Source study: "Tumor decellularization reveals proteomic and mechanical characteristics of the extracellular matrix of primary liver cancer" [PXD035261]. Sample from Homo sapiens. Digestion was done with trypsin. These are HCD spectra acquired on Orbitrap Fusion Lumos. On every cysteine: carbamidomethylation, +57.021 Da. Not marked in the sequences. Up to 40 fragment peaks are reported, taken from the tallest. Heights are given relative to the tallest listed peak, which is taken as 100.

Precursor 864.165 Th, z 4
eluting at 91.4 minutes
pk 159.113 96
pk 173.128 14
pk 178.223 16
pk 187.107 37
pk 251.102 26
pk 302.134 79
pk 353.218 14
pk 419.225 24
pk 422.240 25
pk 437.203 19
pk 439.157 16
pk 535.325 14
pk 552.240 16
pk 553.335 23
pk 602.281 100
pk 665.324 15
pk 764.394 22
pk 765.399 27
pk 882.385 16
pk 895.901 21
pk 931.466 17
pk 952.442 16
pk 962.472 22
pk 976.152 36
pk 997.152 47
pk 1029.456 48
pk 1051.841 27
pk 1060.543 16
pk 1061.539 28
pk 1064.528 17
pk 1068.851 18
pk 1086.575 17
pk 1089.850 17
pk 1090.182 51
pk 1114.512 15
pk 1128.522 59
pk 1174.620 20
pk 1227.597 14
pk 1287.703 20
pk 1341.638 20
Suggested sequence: SVDYPCLLRPSYVLSGSAM(ox)NVVFSEDEM(ox)KK (good, 90%)
Modified residues: oxidation on M19 and oxidation on M28
Neutral mass: 3452.631 Da
Peak identities: 422.240 y3, 882.385 y7, 1029.456 y8, 1128.522 y9, 1227.597 y10, 1341.638 y11, 895.901 y16++, 952.442 y17++, 997.152 y26+++, 1089.850 y28+++, 187.107 b2, 302.134 b3, 1064.528 y9-CH4SO, 159.113 a2, 251.102 internal-SY, 1090.182 y28+++ isotope